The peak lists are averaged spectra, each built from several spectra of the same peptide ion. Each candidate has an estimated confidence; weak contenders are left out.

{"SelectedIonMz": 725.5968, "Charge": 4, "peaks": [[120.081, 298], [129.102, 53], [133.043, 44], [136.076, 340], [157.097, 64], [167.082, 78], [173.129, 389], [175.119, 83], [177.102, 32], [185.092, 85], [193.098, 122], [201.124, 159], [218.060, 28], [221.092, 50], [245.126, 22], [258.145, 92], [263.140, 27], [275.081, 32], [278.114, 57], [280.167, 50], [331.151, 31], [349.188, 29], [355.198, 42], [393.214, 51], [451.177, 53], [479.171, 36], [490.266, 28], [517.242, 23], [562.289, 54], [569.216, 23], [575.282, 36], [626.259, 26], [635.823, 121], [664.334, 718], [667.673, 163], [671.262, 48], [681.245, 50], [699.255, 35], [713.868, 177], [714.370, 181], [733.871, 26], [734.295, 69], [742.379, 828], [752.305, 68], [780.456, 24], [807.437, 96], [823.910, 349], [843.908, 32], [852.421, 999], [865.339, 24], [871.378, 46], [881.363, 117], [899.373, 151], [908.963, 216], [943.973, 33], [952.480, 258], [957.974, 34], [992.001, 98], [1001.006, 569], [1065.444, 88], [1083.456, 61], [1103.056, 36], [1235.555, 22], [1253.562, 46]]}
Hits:
1. SLGYGGC(cam)GFPSLGYGVGFC(cam)RPTYLASR, 99%
Mods: carbamidomethylation on C7 and carbamidomethylation on C19 | Intensity explained: 93% | Backbone bonds with an ion: 16 of 26 | From protein: Keratin-associated protein 13-1 (KRTAP13-1, Q8IUC0) | Position in protein: 129-155
Marked peaks: 120.081 (Imm-F) | 129.102 (internal-GV-CO) | 133.043 (Imm-C(cam)) | 136.076 (Imm-Y) | 157.097 (internal-GV) | 167.082 (internal-PS-H2O) | 173.129 (a2) | 175.119 (y1) | 185.092 (internal-PS) | 193.098 (internal-GY-CO) | 201.124 (b2) | 218.060 (internal-GC(cam)) | 221.092 (internal-GY) | 245.126 (y2-NH3) | 258.145 (b3) | 275.081 (internal-GGC(cam)) | 278.114 (internal-GYG) | 355.198 (internal-PSLG) | 517.242 (b6-H2O) | 562.289 (y9++) | 575.282 (internal-PSLGYG) | 635.823 (y10++) | 664.334 (y11++) | 667.673 (y18+++) | 713.868 (y12++) | 714.370 (y12++ iso1) | 733.871 (y13-NH3++) | 734.295 (b8-H2O) | 742.379 (y13++) | 752.305 (b8) | 807.437 (y7) | 823.910 (y14++) | 843.908 (y15-NH3++) | 852.421 (y15++) | 871.378 (a9) | 881.363 (b9-H2O) | 899.373 (b9) | 908.963 (y16++) | 943.973 (y17-NH3++) | 952.480 (y17++) | 992.001 (y18-H2O++) | 1001.006 (y18++) | 1065.444 (b11-H2O) | 1083.456 (b11) | 1103.056 (y20++) | 1235.555 (b13-H2O) | 1253.562 (b13)

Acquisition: The sample was obtained from Homo sapiens. For these spectra the fragmentation method was HCD.